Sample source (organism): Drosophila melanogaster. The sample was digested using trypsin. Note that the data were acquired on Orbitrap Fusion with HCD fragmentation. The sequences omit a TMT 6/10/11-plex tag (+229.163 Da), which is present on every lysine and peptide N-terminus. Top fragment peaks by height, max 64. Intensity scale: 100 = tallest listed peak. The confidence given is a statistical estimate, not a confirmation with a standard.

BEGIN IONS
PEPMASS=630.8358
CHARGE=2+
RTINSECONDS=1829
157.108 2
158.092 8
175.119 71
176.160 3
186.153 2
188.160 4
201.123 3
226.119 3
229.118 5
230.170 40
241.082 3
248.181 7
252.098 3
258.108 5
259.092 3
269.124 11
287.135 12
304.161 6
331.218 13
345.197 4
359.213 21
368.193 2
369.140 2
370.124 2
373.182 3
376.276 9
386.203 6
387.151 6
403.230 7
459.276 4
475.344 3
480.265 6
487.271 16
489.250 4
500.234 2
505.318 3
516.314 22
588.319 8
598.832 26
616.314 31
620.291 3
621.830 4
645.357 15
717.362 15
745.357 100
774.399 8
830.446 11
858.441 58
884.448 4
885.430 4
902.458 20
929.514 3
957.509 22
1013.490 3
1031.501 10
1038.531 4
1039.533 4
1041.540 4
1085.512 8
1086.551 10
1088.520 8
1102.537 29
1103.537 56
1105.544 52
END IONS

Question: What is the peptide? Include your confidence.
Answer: EQEEIVER
Estimated probability: 0.99

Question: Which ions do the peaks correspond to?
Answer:
- y(1), 175.119
- y(2), 304.161
- y(3), 403.230
- y(4), 516.314
- y(5), 645.357
- y(6), 774.399
- y(7), 902.458
- b(1), 359.213
- b(2), 487.271
- b(3), 616.314
- b(4), 745.357
- b(5), 858.441
- b(6), 957.509
- b(7), 1086.551
- y(1)-H2O, 157.108
- y(1)-NH3, 158.092
- y(2)-NH3, 287.135
- y(3)-NH3, 386.203
- y(7)-H2O, 884.448
- y(7)-NH3, 885.430
- a(1), 331.218
- a(2), 459.276
- a(3), 588.319
- a(4), 717.362
- a(5), 830.446
- a(6), 929.514
- p-H2O(2+), 621.830
- internal-VE-CO, 201.123
- internal-VE, 229.118
- internal-EE-H2O, 241.082
- internal-QE, 258.108
- internal-EE, 259.092
- internal-QEE-H2O, 369.140
- internal-QEE, 387.151
- internal-QEEI, 500.234
- cleaved tag, 230.170

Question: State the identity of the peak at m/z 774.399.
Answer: The peak at m/z 774.399 is y(6): the last 6 residues (EEIVER), charge 1+.

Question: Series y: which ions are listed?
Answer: y1, y2, y3, y4, y5, y6 and y7.

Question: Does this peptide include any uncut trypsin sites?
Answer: Count: 0.

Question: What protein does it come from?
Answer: Syntaxin-5 (Syx5, Q24509), residues 408 to 415.